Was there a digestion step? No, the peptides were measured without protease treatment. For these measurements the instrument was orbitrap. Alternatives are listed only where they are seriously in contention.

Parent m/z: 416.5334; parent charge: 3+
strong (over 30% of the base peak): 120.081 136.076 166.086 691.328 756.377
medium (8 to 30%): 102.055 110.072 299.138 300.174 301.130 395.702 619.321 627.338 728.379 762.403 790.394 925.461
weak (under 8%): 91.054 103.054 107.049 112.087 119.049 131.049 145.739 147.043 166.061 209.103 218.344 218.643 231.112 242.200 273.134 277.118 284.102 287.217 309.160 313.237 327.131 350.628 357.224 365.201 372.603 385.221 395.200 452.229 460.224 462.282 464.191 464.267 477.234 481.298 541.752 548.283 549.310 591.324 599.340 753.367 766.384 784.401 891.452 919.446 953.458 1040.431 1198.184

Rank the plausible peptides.
YYHARVYEF (99%)

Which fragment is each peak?
120.081: imm F
136.076: imm Y
166.086: y1
691.328: b5
762.403: a6
299.138: a2
925.461: a7
110.072: imm H
790.394: b6
102.055: imm E
395.702: b6(2+)
301.130: internal-YH
464.191: b3
277.118: y2-H2O
477.234: b7(2+)
273.134: internal-YH-CO
365.201: internal-HAR
112.087: imm R-NH3
766.384: y6-H2O
953.458: b7
548.283: internal-RVYE
452.229: y7-H2O(2+)
541.752: b8(2+)
327.131: b2
784.401: y6
209.103: internal-HA

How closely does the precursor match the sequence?
Calculated m/z: 416.5330; error: +1.0 ppm.

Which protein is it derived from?
26S proteasome non-ATPase regulatory subunit 3 (PSMD3, O43242), residues 212 to 220.

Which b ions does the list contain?
b2, b3, b5, b6, b7 and b8.

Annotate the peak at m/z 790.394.
You are looking at b6 at m/z 790.394, which corresponds to the first 6 residues (YYHARV), charge 1+.